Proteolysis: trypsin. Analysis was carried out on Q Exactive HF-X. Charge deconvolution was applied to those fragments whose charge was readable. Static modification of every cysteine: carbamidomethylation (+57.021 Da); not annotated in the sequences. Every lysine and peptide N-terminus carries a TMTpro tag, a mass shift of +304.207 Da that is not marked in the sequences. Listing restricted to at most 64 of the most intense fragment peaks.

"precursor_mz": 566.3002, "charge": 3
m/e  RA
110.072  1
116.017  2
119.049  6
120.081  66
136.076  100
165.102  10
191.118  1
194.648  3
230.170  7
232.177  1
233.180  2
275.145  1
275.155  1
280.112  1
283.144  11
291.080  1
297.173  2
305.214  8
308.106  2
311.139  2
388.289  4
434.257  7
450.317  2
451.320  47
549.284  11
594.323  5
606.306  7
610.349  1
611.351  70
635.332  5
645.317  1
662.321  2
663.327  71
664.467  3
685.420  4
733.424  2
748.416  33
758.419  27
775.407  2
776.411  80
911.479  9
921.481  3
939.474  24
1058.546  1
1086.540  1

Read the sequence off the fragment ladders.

The precursor is at m/z 566.3002, its charge is 3+, and its neutral mass is 1695.879 Da.

y ions: C-terminus first, starting mass water plus a proton (19.018):
y1 451.320: +432.302 = K(+304.21)
y2 611.351: +160.031 = C(+57.02)
y3 758.419: +147.068 = F
y4 921.481: +163.062 = Y
Whole peptide (MH+) minus the last y ion: 775.41 = an unassigned stretch

For the b series, read from the N-terminus and start from a proton (1.007):
b1 434.257: +433.250 = E with the terminal +304.21
b2 549.284: +115.027 = D
b3 606.306: +57.022 = G
b4 663.327: +57.021 = G
b5 776.411: +113.084 = L/I
b6 939.474: +163.063 = Y
b7 1086.540: +147.066 = F
Delta mass, final b ion to full peptide (MH+ minus water): 592.34 = a mass that would fit C(+57.02) + K(+304.21)

This spectrum was matched to EDGGLYFCK, which has a computed mass of 1695.879 Da. These steps cannot tell L from I.

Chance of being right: 0.99
Explained peaks:
imm(F) 120.08
imm(Y) 136.08
internal FC-CO 280.11
internal YF-CO 283.14
intact tag 305.21
internal FC 308.11
internal YF 311.14
b1 434.26
y1 451.32
b2 549.28
y2-NH3 594.32
b3 606.31
y2 611.35
a4 635.33
b4-H2O 645.32
b4 663.33
a5 748.42
y3 758.42
b5 776.41
a6 911.48
y4 921.48
b6 939.47
a7 1058.55
b7 1086.54